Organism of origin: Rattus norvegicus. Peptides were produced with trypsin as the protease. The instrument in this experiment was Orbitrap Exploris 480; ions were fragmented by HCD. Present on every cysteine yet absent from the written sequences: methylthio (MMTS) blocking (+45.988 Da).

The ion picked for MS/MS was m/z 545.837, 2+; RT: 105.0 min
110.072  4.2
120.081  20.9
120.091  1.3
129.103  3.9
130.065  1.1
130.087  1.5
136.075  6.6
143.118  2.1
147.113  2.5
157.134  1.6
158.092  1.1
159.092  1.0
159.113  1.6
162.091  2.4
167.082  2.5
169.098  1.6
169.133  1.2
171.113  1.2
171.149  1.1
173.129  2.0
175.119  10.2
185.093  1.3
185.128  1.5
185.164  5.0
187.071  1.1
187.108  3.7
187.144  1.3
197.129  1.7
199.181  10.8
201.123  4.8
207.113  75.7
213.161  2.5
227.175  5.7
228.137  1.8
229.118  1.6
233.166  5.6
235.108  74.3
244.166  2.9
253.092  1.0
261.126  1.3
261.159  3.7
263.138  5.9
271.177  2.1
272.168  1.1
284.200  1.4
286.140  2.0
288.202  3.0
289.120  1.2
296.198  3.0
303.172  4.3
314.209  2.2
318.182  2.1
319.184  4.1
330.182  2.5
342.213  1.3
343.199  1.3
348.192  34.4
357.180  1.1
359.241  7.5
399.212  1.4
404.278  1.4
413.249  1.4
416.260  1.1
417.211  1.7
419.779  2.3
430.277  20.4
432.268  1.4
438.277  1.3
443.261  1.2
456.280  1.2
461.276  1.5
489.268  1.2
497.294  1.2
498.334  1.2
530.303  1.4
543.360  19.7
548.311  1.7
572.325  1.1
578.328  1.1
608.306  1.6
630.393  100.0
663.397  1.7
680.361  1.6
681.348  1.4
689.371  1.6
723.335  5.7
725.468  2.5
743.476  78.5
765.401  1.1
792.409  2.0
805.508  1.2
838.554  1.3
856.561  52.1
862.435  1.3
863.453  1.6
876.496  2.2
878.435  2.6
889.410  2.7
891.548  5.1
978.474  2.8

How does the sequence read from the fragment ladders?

Precursor at m/z 545.837 and 2+, hence neutral mass 1089.659 Da.

y-ion ladder, read starting at the C-terminus, from H2O plus a proton (19.018):
y1 175.119: +156.101 = R
y2 288.202: +113.083 = L/I
y3 359.241: +71.039 = A
y4 430.277: +71.036 = A
y5 543.360: +113.083 = L/I
y6 630.393: +87.033 = S
y7 743.476: +113.083 = L/I
y8 856.561: +113.085 = L/I
Subtract the last y ion from the whole peptide (MH+): 234.11 = maybe A + Y, or F + S, or H + P; order not shown

From the N-terminus, the b series, with one proton (1.007) as its origin:
b2 235.108: +234.101 = maybe A + Y, or F + S, or H + P; order not shown
b3 348.192: +113.084 = L/I
b4 461.276: +113.084 = L/I
b5 548.311: +87.035 = S

So far the sequence reads [234.101]LLSLAALR, with masses in place of the unread parts. Leu and Ile weigh the same, so both are written L.

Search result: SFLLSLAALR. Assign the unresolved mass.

SF accounts for the 234.101 gap (calc. 234.100).
Its calculated mass is 1089.655 Da, and the precursor gives 1089.659.

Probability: 0.99
Labelled peaks:
- y1, 175.119
- y2, 288.202
- y3, 359.241
- y4, 430.277
- y5, 543.360
- y6, 630.393
- y7, 743.476
- y8, 856.561
- b2, 235.108
- b3, 348.192
- b4, 461.276
- b5, 548.311
- y1-17, 158.092
- y2-17, 271.177
- y3-17, 342.213
- y4-17, 413.249
- y7-18, 725.468
- y8-18, 838.554
- y8-18^2+, 419.779
- b3-18, 330.182
- b4-18, 443.261
- a2, 207.113
- int(LA-28), 157.134
- int(LS-28), 173.129
- int(LA), 185.128
- int(LL-28), 199.181
- int(LS), 201.123
- int(LL), 227.175
- int(FL-28), 233.166
- int(FL), 261.159
- int(LLS-18), 296.198
- int(LLS), 314.209
- int(SLAA), 343.199
- imm F, 120.081